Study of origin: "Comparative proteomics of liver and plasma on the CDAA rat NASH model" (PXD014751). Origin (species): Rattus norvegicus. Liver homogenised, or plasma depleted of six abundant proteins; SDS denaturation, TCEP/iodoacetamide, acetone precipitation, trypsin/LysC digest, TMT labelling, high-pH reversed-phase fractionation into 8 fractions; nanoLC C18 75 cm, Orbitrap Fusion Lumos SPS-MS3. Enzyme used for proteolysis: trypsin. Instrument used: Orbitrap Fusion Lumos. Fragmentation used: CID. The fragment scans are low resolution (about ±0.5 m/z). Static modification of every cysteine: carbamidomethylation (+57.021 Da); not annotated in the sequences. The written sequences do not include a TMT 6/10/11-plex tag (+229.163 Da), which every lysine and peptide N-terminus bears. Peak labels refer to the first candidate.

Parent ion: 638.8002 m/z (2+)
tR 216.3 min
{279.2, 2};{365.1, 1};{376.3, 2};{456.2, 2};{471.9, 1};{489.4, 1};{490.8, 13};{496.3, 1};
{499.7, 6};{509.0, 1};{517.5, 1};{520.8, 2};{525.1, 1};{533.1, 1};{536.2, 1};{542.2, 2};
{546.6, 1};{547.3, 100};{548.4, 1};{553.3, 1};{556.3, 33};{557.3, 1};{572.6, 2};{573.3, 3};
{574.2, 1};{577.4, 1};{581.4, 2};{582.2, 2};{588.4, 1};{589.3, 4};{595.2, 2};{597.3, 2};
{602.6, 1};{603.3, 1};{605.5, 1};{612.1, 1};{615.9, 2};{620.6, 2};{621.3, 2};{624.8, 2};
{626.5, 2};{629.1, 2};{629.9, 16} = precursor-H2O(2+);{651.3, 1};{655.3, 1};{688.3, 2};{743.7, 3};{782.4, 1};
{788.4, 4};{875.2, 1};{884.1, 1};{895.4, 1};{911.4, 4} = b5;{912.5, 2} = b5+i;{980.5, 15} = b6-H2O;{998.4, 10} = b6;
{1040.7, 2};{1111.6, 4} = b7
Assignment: EYEMESLF
Confidence: more likely than not, 75%